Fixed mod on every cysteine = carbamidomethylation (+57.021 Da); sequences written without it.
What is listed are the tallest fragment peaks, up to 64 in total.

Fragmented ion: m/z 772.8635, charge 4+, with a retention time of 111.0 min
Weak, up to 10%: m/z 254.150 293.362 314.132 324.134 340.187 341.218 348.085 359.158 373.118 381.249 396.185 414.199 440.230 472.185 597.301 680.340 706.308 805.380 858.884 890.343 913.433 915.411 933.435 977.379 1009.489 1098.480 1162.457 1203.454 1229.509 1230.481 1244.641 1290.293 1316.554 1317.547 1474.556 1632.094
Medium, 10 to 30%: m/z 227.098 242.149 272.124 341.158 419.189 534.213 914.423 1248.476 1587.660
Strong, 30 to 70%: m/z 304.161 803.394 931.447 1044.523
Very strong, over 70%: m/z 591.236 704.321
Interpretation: GDVSMGDNHTFSPEIWATVLQVIGDDER
Conf.: 90%
Formula: C133H202N36O47S | Theoretical neutral mass: 3087.4244 Da | Explained intensity: 79% | Bonds covered: 13 of 27 | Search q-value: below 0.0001 | Organism: Sordaria macrospora | Measured neutral mass: 3087.425 Da
Labelled peaks: 304.161 -> y2 | 419.189 -> y3 | 534.213 -> y4 | 591.236 -> y5 | 704.321 -> y6 | 803.394 -> y7 | 931.447 -> y8 | 1044.523 -> y9 | 1244.641 -> y11 | 272.124 -> b3 | 359.158 -> b4 | 1248.476 -> b12 | 1587.660 -> b15 | 913.433 -> y8-H2O | 914.423 -> y8-NH3 | 472.185 -> b5-H2O | 1230.481 -> b12-H2O | 242.149 -> internal-LQ | 314.132 -> internal-SPE | 340.187 -> internal-PEI | 341.218 -> internal-VLQ | 597.301 -> internal-PEIWA

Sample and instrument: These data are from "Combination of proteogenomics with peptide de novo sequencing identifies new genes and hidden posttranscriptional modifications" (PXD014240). Material from Sordaria macrospora was analysed. Sample conditions: strain: R19027 (wild type); genotype: wild type; genome: PRJNA391581; material: mycelium; time: 7 days; medium: BMM liquid medium; method: trypsin digestion, pH 8. Cleavage enzyme: trypsin.